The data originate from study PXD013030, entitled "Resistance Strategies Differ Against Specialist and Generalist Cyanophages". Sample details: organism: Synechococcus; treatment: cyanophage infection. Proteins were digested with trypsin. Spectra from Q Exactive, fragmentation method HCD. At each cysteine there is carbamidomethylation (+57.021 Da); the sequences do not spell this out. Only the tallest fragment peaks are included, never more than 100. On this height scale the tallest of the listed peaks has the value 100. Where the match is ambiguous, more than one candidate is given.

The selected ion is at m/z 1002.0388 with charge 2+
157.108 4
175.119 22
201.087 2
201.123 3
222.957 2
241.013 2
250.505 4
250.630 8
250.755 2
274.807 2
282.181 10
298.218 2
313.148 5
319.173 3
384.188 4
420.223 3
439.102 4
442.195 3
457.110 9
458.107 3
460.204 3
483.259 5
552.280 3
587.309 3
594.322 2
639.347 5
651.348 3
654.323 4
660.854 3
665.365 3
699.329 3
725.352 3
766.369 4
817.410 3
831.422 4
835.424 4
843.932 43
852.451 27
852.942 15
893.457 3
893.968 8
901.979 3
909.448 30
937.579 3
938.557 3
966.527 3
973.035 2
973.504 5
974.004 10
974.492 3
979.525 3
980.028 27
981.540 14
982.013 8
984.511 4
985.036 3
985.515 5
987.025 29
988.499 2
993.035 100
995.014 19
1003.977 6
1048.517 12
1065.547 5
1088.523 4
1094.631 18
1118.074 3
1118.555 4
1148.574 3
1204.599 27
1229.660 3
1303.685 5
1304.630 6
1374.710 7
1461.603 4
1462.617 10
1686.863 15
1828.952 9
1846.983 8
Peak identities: 157.108 = y1-H2O+; 175.119 = y1+; 201.123 = b2+; 282.181 = b3-H2O+; 313.148 = int(PSQ); 319.173 = y3+; 384.188 = int(PSQA); 420.223 = y4+; 483.259 = int(PSQAV); 594.322 = b6-H2O+; 654.323 = y6+; 660.854 = y13++; 665.365 = b7-H2O+; 725.352 = y7+; 843.932 = y17-NH3++; 852.451 = y17++; 893.457 = y18-NH3++; 901.979 = y18++; 909.448 = y9+; 993.035 = parent-H2O++; 1048.517 = y10-NH3+; 1065.547 = y10+; 1094.631 = b11+; 1204.599 = y12-NH3+; 1303.685 = y13-NH3+; 1374.710 = y14-NH3+; 1686.863 = y17-NH3+; 1828.952 = b19+
Suggested sequence: ISVPSQAVGVRPSASFTSGR
Match probability: 0.99
Chemical formula: C86H143N27O28; Error: +1.7 ppm; Explained intensity: 56%